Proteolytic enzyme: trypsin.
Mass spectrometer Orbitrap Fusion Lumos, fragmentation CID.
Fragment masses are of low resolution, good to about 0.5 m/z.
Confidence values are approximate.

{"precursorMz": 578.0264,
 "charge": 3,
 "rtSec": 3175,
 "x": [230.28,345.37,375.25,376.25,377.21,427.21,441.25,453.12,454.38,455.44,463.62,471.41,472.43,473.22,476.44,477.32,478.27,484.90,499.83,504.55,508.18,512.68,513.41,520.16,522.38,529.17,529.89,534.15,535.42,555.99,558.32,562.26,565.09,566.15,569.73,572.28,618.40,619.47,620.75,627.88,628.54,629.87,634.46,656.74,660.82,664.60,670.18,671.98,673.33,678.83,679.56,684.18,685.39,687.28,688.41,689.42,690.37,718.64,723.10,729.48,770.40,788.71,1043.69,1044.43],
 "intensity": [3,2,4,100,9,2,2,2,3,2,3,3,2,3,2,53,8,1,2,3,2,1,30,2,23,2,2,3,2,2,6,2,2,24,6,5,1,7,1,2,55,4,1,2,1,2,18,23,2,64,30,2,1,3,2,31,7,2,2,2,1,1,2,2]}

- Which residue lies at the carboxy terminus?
  K = lysine.

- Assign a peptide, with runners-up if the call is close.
  * DK(+229.16)VDVASVIVTK(+229.16) (prob. 0.98)

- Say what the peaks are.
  [(376.25, "y_1"), (678.83, "b_11^2"), (628.54, "b_10^2"), (477.32, "y_2"), (689.42, "y_4"), (513.41, "b_8-H2O^2"), (522.38, "b_8^2"), (377.21, "y_1+i"), (478.27, "y_2+i"), (619.47, "b_10-H2O^2"), (690.37, "y_4+i"), (558.32, "y_3-H2O"), (572.28, "b_3"), (473.22, "b_2"), (687.28, "b_4"), (688.41, "b_4+i")]

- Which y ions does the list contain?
  y1, y2 and y4.

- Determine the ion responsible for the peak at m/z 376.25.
  That peak, m/z 376.25, is y_1: the last residue (K), charge 1+.

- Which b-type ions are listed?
  b2, b3, b4, b8, b10 and b11.